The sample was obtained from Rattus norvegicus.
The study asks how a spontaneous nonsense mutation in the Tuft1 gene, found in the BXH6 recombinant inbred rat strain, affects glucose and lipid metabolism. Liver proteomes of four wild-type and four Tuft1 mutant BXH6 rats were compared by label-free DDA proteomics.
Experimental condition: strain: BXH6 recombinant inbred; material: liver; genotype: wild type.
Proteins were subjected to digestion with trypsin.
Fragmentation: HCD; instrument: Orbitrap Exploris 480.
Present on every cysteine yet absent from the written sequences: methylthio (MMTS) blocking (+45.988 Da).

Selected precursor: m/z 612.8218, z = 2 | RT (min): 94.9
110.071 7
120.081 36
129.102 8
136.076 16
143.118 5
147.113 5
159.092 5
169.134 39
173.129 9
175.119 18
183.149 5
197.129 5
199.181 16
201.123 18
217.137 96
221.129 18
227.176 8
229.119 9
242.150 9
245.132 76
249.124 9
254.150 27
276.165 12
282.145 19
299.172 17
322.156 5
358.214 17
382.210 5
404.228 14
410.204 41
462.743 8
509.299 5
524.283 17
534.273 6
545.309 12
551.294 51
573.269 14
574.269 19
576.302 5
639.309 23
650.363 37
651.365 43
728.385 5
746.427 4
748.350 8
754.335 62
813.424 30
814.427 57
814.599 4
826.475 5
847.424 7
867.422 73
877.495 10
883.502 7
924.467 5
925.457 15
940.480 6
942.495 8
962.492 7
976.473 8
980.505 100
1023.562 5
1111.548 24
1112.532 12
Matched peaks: y1 +R (175.119), y2 +T (276.165), y4 +FT (524.283), y5 +D (639.309), y6 +D (754.335), y7 +L (867.422), y8 +L (980.505), y9 +M (1111.548), b2 +IM (245.132), b3 +L (358.214), y8-H2O (962.492), a2 (217.137), internal-LL-CO (199.181), internal-LD-CO (201.123), internal-FT-CO (221.129), internal-LL (227.176), internal-LD (229.119), internal-FT (249.124), immonium F (120.081)
Rank 1: IMLLDDFTTR
Conf.: 0.99
PTMs: none; Chemical formula: C54H89N13O17S; Share of listed intensity explained: 50%; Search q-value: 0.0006; Protein: Syntaxin binding protein 3 (Stxbp3, Q99PV2); Protein positions: 34-43; Organism: Rattus norvegicus; Order taken from the database: F7-T8